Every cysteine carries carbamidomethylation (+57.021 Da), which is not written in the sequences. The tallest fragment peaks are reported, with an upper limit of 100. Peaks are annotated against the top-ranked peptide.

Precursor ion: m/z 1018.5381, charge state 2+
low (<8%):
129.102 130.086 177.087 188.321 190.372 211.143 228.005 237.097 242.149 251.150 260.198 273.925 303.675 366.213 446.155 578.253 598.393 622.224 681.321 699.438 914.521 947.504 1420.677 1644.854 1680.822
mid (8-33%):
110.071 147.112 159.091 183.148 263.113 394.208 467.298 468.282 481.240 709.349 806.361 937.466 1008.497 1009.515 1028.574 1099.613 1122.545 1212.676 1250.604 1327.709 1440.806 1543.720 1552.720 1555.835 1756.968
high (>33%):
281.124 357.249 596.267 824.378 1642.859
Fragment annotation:
  147.112 y1
  260.198 y2
  357.249 y3
  598.393 y5
  699.438 y6
  914.521 y8
  1028.574 y9
  1099.613 y10
  1212.676 y11
  1327.709 y12
  1440.806 y13
  1555.835 y14
  1642.859 y15
  281.124 b2
  394.208 b3
  481.240 b4
  596.267 b5
  709.349 b6
  824.378 b7
  937.466 b8
  1008.497 b9
  1122.545 b10
  1250.604 b11
  129.102 y1-H2O
  130.086 y1-NH3
  467.298 y4-H2O
  468.282 y4-NH3
  263.113 b2-H2O
  578.253 b5-H2O
  806.361 b7-H2O
  1420.677 b13-H2O
  366.213 a3
  1009.515 precursor-H2O++
  183.148 int. PI-CO
  211.143 int. PI
  242.149 int. LQ
  251.150 int. HL
  110.071 H immonium
Leading candidate: [Acetyl]-THLSDLDIANQSTLQPIK
Estimated confidence: secure
PTMs: acetylation on the N-terminus
Elemental formula: C88H146N24O31
Monoisotopic mass: 2035.0586 Da
Precursor mass error: +1.5 ppm
Protein's organism: Staphylococcus aureus
Observed mass: 2035.062 Da

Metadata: The specimen is from Staphylococcus aureus. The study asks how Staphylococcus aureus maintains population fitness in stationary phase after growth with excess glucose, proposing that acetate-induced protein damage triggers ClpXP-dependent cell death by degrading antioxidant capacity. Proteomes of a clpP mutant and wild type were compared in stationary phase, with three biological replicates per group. Cleaved with trypsin. Instrument | Orbitrap Fusion Lumos.